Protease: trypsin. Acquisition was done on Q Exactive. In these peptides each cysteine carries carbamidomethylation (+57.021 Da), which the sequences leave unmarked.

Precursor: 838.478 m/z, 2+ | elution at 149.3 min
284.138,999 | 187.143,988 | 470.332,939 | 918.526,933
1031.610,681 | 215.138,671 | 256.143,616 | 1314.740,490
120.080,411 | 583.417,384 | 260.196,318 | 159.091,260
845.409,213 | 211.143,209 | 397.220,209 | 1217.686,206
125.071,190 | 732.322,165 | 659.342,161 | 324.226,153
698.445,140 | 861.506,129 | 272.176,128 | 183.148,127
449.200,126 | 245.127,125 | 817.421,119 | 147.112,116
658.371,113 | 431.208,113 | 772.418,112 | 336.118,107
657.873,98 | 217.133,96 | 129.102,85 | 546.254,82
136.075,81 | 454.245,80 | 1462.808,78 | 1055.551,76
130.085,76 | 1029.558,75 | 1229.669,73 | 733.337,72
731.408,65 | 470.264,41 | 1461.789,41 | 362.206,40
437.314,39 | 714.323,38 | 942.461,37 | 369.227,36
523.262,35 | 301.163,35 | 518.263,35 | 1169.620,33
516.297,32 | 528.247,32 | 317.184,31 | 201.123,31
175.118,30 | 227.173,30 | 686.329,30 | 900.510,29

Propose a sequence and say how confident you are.
TLFPWIGYDLPILK
Reliability: near certain

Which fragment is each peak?
120.080 → imm(F)
129.102 → y1-H2O
130.085 → y1-NH3
136.075 → imm(Y)
147.112 → y1
159.091 → imm(W)
183.148 → internal LP-CO
187.143 → a2
211.143 → internal LP
215.138 → b2
217.133 → internal FP-CO
227.173 → internal IL
245.127 → internal FP
256.143 → internal PW-CO
260.196 → y2
284.138 → internal PW
324.226 → internal LPI
336.118 → internal GYD
362.206 → b3
397.220 → internal PWI
431.208 → internal FPW
437.314 → internal LPIL
449.200 → internal IGYD
454.245 → internal PWIG
470.332 → y4
583.417 → y5
657.873 → y11^2
658.371 → y11^2 13C
698.445 → y6
731.408 → y12^2
861.506 → y7
900.510 → y8-H2O
918.526 → y8
1031.610 → y9
1217.686 → y10
1314.740 → y11

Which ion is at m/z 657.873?
At m/z 657.873 the ion is y11^2, which denotes the last 11 residues (PWIGYDLPILK), charge 2+.